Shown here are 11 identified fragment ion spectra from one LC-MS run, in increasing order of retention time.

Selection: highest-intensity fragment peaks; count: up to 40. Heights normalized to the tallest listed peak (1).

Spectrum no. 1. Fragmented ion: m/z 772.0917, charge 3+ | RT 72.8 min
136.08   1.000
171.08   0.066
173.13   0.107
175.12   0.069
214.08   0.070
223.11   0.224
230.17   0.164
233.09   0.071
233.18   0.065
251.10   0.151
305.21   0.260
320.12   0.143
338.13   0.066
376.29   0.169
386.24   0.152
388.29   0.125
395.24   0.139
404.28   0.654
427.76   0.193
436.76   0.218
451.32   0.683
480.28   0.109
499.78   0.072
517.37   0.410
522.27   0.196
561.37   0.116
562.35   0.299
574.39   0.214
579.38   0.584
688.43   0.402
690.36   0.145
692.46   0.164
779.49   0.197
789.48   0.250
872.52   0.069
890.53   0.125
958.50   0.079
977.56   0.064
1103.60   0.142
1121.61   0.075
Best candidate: [TMTpro]-VIGNTTSGSYSYSIQK[TMTpro] as its M+1 isotope
Confidence in the match: 99%
Peak labels: imm(Y) = 136.08 | int(SY-CO) = 223.11 | int(SY-H2O) = 233.09 | int(SY) = 251.10 | intact tag = 305.21 | int(SYS-H2O) = 320.12 | int(SYS) = 338.13 | a1 = 376.29 | b1 = 404.28 | y1 = 451.32 | b2 = 517.37 | y2-H2O = 561.37 | y2-NH3 = 562.35 | b3 = 574.39 | y2 = 579.38 | b4 = 688.43 | y3 = 692.46 | y4 = 779.49 | b5 = 789.48 | b6-H2O = 872.52 | b6 = 890.53 | b7 = 977.56 | b9-H2O = 1103.60 | b9 = 1121.61

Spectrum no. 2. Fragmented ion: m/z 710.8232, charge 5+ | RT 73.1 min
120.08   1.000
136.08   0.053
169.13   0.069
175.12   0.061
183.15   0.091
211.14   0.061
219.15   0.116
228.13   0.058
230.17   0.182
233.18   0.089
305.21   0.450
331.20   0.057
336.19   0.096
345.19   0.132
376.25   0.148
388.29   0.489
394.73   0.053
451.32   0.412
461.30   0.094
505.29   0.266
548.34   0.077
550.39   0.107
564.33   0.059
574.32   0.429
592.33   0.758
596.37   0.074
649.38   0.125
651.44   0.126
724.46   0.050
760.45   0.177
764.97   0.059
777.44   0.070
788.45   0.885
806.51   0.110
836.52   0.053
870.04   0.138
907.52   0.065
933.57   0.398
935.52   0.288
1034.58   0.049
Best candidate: [TMTpro]-AESPVFVQTDK[TMTpro]PIYK[TMTpro]PGQTVK[TMTpro] as its M+1 isotope
Confidence in the match: 99%
Peak labels: imm(F) = 120.08 | imm(Y) = 136.08 | int(PI-CO) = 183.15 | int(PI) = 211.14 | int(VQ) = 228.13 | intact tag = 305.21 | b1 = 376.25 | y1 = 451.32 | b2 = 505.29 | int(DK[TMTpro]) = 548.34 | y2 = 550.39 | a3 = 564.33 | b3-H2O = 574.32 | b3 = 592.33 | int(YK[TMTpro]) = 596.37 | int(TDK[TMTpro]) = 649.38 | y3 = 651.44 | y11+++ = 724.46 | a5 = 760.45 | y8++ = 764.97 | int(QTDK[TMTpro]) = 777.44 | b5 = 788.45 | int(K[TMTpro]PIY) = 806.51 | y5 = 836.52 | y10++ = 870.04 | a6 = 907.52 | y6 = 933.57 | b6 = 935.52 | b7 = 1034.58

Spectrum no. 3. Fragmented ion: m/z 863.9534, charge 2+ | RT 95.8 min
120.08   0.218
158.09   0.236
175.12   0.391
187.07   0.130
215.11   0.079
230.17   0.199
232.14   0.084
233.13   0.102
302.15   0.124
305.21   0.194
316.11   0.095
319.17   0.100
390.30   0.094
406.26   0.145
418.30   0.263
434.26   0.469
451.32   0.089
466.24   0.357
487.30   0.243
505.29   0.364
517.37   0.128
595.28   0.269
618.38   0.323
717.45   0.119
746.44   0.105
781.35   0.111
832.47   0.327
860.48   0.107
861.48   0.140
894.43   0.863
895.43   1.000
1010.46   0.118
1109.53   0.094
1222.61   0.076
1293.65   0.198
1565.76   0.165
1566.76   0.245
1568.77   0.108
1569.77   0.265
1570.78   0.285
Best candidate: [TMTpro]-EALVDLGEEFSGR as its M+1 isotope
Confidence in the match: 99%
Peak labels: imm(F) = 120.08 | y1-NH3 = 158.09 | y1 = 175.12 | int(GE) = 187.07 | y2-NH3 = 215.11 | y2 = 232.14 | y3-NH3 = 302.15 | intact tag = 305.21 | int(GEE) = 316.11 | y3 = 319.17 | a1 = 406.26 | b1 = 434.26 | y4 = 466.24 | b2 = 505.29 | y5 = 595.28 | b3 = 618.38 | b4 = 717.45 | y7 = 781.35 | b5 = 832.47 | y8 = 894.43 | y8 M+1 = 895.43

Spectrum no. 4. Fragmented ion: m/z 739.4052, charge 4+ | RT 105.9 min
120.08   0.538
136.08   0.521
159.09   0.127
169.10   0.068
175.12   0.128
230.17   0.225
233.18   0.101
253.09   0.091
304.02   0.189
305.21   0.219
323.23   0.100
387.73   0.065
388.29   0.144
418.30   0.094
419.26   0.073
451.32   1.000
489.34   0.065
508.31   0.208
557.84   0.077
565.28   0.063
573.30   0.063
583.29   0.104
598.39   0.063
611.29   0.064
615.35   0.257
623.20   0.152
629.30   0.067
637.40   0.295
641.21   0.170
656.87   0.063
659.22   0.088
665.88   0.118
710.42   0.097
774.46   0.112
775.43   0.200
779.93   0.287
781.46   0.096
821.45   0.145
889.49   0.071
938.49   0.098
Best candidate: [TMTpro]-K[TMTpro]YDVDTLDM[Oxidation]VFLDHWK[TMTpro] as its M+1 isotope
Confidence in the match: 99%
Peak labels: imm(F) = 120.08 | imm(Y) = 136.08 | imm(W) = 159.09 | int(DH) = 253.09 | intact tag = 305.21 | y3++ = 387.73 | y1 = 451.32 | b3++ = 508.31 | b4++ = 557.84 | b5++ = 615.35 | y2 = 637.40 | b6-H2O++ = 656.87 | b6++ = 665.88 | y3 = 774.46 | b8++ = 779.93 | y4 = 889.49

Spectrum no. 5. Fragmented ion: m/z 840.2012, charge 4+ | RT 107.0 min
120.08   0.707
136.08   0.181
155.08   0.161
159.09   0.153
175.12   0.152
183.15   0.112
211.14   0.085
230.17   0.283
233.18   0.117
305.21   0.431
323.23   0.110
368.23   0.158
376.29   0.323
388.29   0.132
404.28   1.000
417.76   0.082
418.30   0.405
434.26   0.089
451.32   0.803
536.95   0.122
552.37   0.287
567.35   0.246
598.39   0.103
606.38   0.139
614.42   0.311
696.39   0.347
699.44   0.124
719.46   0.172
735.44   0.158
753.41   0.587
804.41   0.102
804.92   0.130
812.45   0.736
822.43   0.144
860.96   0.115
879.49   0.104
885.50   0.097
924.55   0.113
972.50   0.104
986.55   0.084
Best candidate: [TMTpro]-LSTIC[Carbamidomethyl]PGHVHSNIFQNFITGEFTK[TMTpro] as its M+2 isotope
Confidence in the match: 90%
Peak labels: imm(F) = 120.08 | intact tag = 305.21 | b1 = 418.30 | y1 = 451.32 | y2 = 552.37 | b3 = 606.38 | y3 = 699.44 | b4 = 719.46 | b12++ = 804.41 | b12++ M+1 = 804.92 | b13++ = 860.96 | b5 = 879.49 | y5 = 885.50 | y6 = 986.55

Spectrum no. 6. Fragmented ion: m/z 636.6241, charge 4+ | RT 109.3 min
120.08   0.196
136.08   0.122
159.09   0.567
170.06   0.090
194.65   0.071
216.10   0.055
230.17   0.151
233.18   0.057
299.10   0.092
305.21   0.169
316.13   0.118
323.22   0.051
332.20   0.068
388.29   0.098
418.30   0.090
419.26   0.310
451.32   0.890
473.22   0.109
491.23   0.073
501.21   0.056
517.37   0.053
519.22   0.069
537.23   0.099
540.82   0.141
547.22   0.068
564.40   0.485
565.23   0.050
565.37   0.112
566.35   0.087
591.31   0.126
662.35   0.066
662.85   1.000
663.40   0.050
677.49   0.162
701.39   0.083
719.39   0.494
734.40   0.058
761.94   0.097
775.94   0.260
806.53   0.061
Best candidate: [TMTpro]-NGDGK[TMTpro]EDLIWEILK[TMTpro] as its M+1 isotope
Confidence in the match: 99%
Peak labels: imm(W) = 159.09 | intact tag = 305.21 | int(WE) = 316.13 | b1 = 419.26 | y1 = 451.32 | b5++ = 540.82 | y2 = 564.40 | b3 = 591.31 | b7++ = 662.85 | y3 = 677.49 | b8++ = 719.39 | int(DGK[TMTpro]E) = 734.40 | b9++ = 775.94 | y4 = 806.53

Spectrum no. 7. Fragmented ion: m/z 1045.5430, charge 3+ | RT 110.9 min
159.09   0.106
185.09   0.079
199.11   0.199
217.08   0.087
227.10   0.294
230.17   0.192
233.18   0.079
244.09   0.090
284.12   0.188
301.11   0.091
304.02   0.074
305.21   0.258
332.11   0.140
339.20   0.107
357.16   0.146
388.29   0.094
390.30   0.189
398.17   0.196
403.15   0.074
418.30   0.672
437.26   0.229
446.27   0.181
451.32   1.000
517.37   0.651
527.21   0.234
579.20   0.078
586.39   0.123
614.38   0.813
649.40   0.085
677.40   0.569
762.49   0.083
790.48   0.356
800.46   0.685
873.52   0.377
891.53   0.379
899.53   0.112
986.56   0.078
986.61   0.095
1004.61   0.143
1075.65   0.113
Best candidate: [TMTpro]-LVC[Carbamidomethyl]LTLATDDVDPEGNESVWYK[TMTpro] as its M+2 isotope
Confidence in the match: 99%
Peak labels: imm(W) = 159.09 | int(PE-CO) = 199.11 | int(TD) = 217.08 | int(PE) = 227.10 | int(NE) = 244.09 | int(PEG) = 284.12 | int(EGN) = 301.11 | intact tag = 305.21 | int(TDD) = 332.11 | a1 = 390.30 | int(PEGN) = 398.17 | int(ATDD) = 403.15 | b1 = 418.30 | y1 = 451.32 | b2 = 517.37 | int(PEGNE) = 527.21 | y2 = 614.38 | a3 = 649.40 | b3 = 677.40 | a4 = 762.49 | b4 = 790.48 | y3 = 800.46 | b5-H2O = 873.52 | b5 = 891.53 | y4 = 899.53 | y5 = 986.56 | b6-H2O = 986.61 | b6 = 1004.61 | b7 = 1075.65

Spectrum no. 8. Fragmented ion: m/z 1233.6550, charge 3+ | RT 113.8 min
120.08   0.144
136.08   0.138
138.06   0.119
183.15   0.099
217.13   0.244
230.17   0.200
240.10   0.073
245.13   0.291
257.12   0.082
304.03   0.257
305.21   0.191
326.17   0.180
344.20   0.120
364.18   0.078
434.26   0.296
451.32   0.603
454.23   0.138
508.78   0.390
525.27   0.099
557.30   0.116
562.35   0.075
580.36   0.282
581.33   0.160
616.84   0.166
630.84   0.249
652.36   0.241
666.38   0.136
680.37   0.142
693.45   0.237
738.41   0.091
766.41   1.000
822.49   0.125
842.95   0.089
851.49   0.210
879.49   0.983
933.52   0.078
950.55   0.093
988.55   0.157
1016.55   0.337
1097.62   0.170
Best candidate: [TMTpro]-EFANIHPFVPLDQAQGYQQLFQELEK[TMTpro] as its M+1 isotope
Confidence in the match: 95%
Peak labels: imm(F) = 120.08 | imm(Y) = 136.08 | int(PF-CO) = 217.13 | int(PF) = 245.13 | int(QQ) = 257.12 | intact tag = 305.21 | int(PLD) = 326.17 | int(PFV) = 344.20 | b1 = 434.26 | y1 = 451.32 | int(PLDQ) = 454.23 | b6++ = 508.78 | int(PLDQA) = 525.27 | b7++ = 557.30 | y2-H2O = 562.35 | y2 = 580.36 | b2 = 581.33 | b8++ = 630.84 | b3 = 652.36 | b9++ = 680.37 | y3 = 693.45 | a4 = 738.41 | b4 = 766.41 | y4 = 822.49 | b12++ = 842.95 | a5 = 851.49 | b5 = 879.49 | y5-NH3 = 933.52 | y5 = 950.55 | a6 = 988.55 | b6 = 1016.55 | y6 = 1097.62

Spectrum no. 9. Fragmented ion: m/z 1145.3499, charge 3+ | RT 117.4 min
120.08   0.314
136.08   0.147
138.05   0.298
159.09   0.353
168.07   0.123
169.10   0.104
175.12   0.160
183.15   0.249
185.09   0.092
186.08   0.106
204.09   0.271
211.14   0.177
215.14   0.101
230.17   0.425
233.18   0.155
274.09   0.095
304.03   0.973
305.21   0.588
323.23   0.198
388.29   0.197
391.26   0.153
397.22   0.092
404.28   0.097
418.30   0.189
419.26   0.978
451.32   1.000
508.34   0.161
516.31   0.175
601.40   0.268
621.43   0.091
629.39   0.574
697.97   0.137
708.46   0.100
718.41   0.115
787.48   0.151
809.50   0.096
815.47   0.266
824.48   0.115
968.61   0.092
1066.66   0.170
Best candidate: [TMTpro]-NPLWVNVSSPPLLK[TMTpro]DELLTSLGK[TMTpro] as its M+1 isotope
Confidence in the match: 90%
Peak labels: imm(W) = 159.09 | int(PL-CO) = 183.15 | int(SP) = 185.09 | int(PL) = 211.14 | int(LT) = 215.14 | intact tag = 305.21 | a1 = 391.26 | int(PLW) = 397.22 | b1 = 419.26 | y1 = 451.32 | y2 = 508.34 | b2 = 516.31 | a3 = 601.40 | y3 = 621.43 | b3 = 629.39 | y4 = 708.46 | a4 = 787.48 | y5 = 809.50 | b4 = 815.47 | int(PPLLK[TMTpro]D) = 968.61 | y14++ = 1066.66

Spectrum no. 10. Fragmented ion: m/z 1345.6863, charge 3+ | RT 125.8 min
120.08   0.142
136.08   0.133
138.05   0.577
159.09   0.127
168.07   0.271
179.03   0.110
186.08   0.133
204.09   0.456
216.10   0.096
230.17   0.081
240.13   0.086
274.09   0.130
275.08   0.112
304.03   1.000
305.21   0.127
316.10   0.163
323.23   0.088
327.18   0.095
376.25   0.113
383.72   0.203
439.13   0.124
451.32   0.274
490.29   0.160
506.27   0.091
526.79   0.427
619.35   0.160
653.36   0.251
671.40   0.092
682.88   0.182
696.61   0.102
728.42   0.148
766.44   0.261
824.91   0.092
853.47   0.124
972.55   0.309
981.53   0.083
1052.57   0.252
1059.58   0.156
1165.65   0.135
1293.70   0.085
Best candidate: [TMTpro]-ANYLSQALQAGTVWINC[Carbamidomethyl]YDVFGAQSPFGGYK[TMTpro] as its M+1 isotope
Confidence in the match: 90%
Peak labels: imm(F) = 120.08 | imm(Y) = 136.08 | imm(W) = 159.09 | intact tag = 305.21 | b1 = 376.25 | int(C[Carbamidomethyl]YD) = 439.13 | y1 = 451.32 | b2 = 490.29 | b3 = 653.36 | y3 = 671.40 | y4 = 728.42 | b4 = 766.44 | b5 = 853.47 | y6 = 972.55 | b6 = 981.53 | b7 = 1052.57 | y7 = 1059.58 | b8 = 1165.65 | b9 = 1293.70

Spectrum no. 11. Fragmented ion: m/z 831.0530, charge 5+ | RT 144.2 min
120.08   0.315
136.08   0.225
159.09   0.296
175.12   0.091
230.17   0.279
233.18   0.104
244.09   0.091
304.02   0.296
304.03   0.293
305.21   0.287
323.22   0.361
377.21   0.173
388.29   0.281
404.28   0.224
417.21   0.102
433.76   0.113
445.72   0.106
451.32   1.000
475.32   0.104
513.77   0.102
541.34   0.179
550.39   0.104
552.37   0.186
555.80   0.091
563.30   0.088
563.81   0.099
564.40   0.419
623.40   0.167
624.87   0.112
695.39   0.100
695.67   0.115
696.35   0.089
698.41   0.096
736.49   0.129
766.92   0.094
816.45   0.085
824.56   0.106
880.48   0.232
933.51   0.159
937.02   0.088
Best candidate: [TMTpro]-YMESDGIK[TMTpro]VAGLLVLNYSHDYNHWLATK[TMTpro] as its M+1 isotope
Confidence in the match: 90%
Peak labels: imm(Y) = 136.08 | imm(W) = 159.09 | intact tag = 305.21 | y1 = 451.32 | y2 = 552.37 | y3 = 623.40 | y4 = 736.49 | b8++ = 766.92 | b9++ = 816.45 | b11++ = 880.48 | b12++ = 937.02

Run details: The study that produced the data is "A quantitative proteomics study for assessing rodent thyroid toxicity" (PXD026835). The material is from Rattus norvegicus. The protein sample was treated with trypsin for digestion. Tandem mass spectra were obtained on Q Exactive HF by means of HCD fragmentation.